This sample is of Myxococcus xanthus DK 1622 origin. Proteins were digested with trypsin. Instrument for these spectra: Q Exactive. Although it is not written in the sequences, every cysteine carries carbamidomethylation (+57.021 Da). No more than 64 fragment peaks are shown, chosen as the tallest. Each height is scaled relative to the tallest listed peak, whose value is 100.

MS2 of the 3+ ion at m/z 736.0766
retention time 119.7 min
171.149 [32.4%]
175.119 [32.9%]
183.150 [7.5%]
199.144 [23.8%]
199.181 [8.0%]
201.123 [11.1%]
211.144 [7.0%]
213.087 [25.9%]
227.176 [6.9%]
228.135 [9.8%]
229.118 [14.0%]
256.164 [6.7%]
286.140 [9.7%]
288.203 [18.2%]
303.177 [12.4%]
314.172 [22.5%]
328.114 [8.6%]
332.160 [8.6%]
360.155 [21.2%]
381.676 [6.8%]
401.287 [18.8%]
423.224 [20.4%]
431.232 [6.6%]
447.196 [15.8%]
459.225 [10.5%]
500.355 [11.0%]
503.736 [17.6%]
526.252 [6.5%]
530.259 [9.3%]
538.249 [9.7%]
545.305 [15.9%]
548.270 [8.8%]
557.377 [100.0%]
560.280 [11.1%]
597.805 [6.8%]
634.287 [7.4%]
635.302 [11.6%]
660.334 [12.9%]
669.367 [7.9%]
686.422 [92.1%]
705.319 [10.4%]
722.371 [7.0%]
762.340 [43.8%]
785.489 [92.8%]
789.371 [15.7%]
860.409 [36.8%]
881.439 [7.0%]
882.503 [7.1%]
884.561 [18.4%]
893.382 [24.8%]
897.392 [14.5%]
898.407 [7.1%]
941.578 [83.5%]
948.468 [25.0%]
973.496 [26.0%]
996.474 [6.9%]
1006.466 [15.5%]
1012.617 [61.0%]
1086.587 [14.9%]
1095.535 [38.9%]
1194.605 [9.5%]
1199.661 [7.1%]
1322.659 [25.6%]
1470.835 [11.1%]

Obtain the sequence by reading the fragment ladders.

The precursor at m/z 736.0766 with charge 3+ has a neutral mass of 2205.208 Da.

Beginning at water plus a proton (19.018), read the y ions from the C-terminus:
y1 175.119: +156.101 = R
y2 288.203: +113.084 = L/I
y3 401.287: +113.084 = L/I
y4 500.355: +99.068 = V
y5 557.377: +57.022 = G
y6 686.422: +129.045 = E
y7 785.489: +99.067 = V
y8 884.561: +99.072 = V
y9 941.578: +57.017 = G
y10 1012.617: +71.039 = A
y? 1470.835: +458.218 = residues not identified by this step
From the last y ion to the intact peptide (MH+): 735.38 = residues not identified by this step

The b ladder begins at 1.007 (a proton) and is read from the N-terminus:
b2 199.144: +198.137 = tentatively V + V
b3 314.172: +115.028 = D
b5 526.252: +212.080 = possibly D + P
b? 948.468: +422.216 = residues not identified by this step
b? 1095.535: +147.067 = F
b? 1194.605: +99.070 = V
b? 1322.659: +128.054 = possibly Q, or A + G

b 526.252 plus y 1470.835 differs from the neutral mass plus two protons by 210.14 = possibly L/I + P
b 948.468 plus y 1470.835 differs from the neutral mass plus two protons by 212.08 = possibly D + P

The steps fix [198.137]D[212.080][210.14][212.08]FVAGVVEGVLLR, where a mass stands for residues that they leave open. Mass does not tell L from I, so L stands for either.

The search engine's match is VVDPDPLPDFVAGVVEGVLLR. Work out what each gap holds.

VV weighs 198.137, for the gap of 198.137.
PD weighs 212.080, for the gap of 212.080.
PL weighs 210.137, for the gap of 210.14.
PD weighs 212.080, for the gap of 212.08.
Calculated mass 2205.205 Da; observed 2205.208 Da.

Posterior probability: 0.99
Peak identities: 557.377 y5 | 785.489 y7 | 686.422 y6 | 941.578 y9 | 1012.617 y10 | 1095.535 b10 | 175.119 y1 | 171.149 a2 | 213.087 int. DP | 1322.659 b13 | 948.468 b9 | 199.144 b2 | 314.172 b3 | 360.155 int. PDF | 423.224 int. PDPL | 401.287 y3 | 884.561 y8 | 288.203 y2 | 229.118 int. VE | 635.302 int. PDPLPD | 201.123 int. VE-CO | 1470.835 y14 | 500.355 y4 | 459.225 int. PDFV | 228.135 int. VAG | 286.140 int. VEG | 1194.605 b11 | 530.259 int. PDFVA | 328.114 int. DPD | 199.181 int. LL-CO | 183.150 int. PL-CO | 211.144 int. PL | 227.176 int. LL | 256.164 int. GVV | 526.252 b5